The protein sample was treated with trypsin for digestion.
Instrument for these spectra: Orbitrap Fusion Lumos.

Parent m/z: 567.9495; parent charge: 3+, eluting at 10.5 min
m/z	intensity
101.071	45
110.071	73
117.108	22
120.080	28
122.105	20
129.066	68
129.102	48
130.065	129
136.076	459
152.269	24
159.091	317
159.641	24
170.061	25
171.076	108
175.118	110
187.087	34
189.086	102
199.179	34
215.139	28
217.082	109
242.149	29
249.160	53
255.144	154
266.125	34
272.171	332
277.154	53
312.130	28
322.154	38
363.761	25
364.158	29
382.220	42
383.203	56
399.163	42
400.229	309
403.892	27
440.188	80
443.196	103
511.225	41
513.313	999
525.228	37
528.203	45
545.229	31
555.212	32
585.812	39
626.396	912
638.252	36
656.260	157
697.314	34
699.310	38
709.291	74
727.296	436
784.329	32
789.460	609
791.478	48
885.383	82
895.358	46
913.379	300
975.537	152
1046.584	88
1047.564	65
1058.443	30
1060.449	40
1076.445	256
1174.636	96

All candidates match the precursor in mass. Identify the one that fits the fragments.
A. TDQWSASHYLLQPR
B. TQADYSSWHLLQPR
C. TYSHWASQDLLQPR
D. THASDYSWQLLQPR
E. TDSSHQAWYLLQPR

E; TDSSHQAWYLLQPR. b and y ions matched to peaks: 9 for A, 6 for B, 6 for C, 6 for D and 16 for E.

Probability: 0.99
Identified fragments: 101.071 (imm. Q) | 110.071 (imm. H) | 136.076 (imm. Y) | 159.091 (imm. W) | 175.118 (y1) | 189.086 (a2) | 217.082 (b2) | 242.149 (internal LQ) | 249.160 (internal YL-CO) | 255.144 (y2-NH3) | 266.125 (internal HQ) | 272.171 (y2) | 277.154 (internal YL) | 312.130 (internal SSH) | 364.158 (b7(2+)) | 382.220 (y3-H2O) | 383.203 (y3-NH3) | 400.229 (y3) | 440.188 (internal SSHQ) | 513.313 (y4) | 528.203 (b5) | 626.396 (y5) | 638.252 (b6-H2O) | 656.260 (b6) | 709.291 (b7-H2O) | 727.296 (b7) | 789.460 (y6) | 885.383 (a8) | 895.358 (b8-H2O) | 913.379 (b8) | 975.537 (y7) | 1046.584 (y8) | 1058.443 (b9-H2O) | 1076.445 (b9) | 1174.636 (y9)